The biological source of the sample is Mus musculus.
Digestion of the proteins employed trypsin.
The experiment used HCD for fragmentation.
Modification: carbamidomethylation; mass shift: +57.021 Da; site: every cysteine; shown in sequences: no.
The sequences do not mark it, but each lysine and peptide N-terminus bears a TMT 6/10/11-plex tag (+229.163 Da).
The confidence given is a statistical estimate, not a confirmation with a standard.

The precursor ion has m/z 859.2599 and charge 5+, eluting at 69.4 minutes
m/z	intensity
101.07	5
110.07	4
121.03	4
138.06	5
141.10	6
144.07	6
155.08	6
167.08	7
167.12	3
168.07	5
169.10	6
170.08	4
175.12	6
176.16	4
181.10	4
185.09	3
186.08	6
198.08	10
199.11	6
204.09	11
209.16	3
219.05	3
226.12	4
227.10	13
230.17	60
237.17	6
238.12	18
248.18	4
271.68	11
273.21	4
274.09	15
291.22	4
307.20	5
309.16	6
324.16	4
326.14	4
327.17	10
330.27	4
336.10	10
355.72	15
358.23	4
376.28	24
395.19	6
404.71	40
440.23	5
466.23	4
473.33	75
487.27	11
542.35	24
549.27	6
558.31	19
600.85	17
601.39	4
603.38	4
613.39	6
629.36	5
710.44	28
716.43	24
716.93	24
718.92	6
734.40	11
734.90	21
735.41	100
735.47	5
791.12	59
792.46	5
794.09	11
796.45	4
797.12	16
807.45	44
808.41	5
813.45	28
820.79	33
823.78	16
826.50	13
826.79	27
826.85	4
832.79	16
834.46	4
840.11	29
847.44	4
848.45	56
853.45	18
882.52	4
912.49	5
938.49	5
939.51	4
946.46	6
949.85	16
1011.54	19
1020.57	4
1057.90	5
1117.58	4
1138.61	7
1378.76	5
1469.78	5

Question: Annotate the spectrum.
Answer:
| m/z | ion |
|---|---|
| 376.28 | y1 +K |
| 473.33 | y2 +P |
| 237.17 | y2 2+ |
| 808.41 | y5 +PAS(+79.97) |
| 404.71 | y5 2+ |
| 440.23 | y6 2+ +A |
| 358.23 | b1 +Q |
| 487.27 | b2 +E |
| 558.31 | b3 +A |
| 600.85 | b7 2+ |
| 629.36 | b8 2+ +G |
| 735.41 | b10 2+ +PD |
| 848.45 | b12 2+ +PE |
| 1011.54 | b15 2+ +PTQ |
| 949.85 | b21 3+ |
| 1138.61 | b27 3+ |
| 542.35 | y3-H3PO4 |
| 271.68 | y3-H3PO4 2+ |
| 613.39 | y4-H3PO4 |
| 307.20 | y4-H3PO4 2+ |
| 710.44 | y5-H3PO4 |
| 355.72 | y5-H3PO4 2+ |
| 882.52 | y7-H3PO4 |
| 938.49 | b14-H2O 2+ |
| 141.10 | int AP-CO |
| 155.08 | int GP |
| 167.08 | int PS-H2O |
| 169.10 | int AP |
| 181.10 | int PT-H2O |
| 185.09 | int PS |
| 199.11 | int PT |
| 226.12 | int QP |
| 227.10 | int PE |
| 309.16 | int NPP |
| 324.16 | int PEP |
| 327.17 | int PTQ |
| 336.10 | int PAS(+79.97) |
| 395.19 | int PPEA |
| 466.23 | int PPEAA |
| 826.50 | int PGTVKN |
| 101.07 | imm Q |
| 230.17 | cleaved tag |

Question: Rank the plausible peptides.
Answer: QEAPSTKGPDPEPTQPGTVKNPPEAATAPAS(+79.97)PK
P(correct): 99%

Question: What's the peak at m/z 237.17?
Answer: The signal at m/z 237.17 corresponds to y2 2+, namely the last 2 residues (PK), charge 2+.

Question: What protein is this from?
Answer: Neural cell adhesion molecule 1 (Ncam1, P13595), residues 975 to 1007.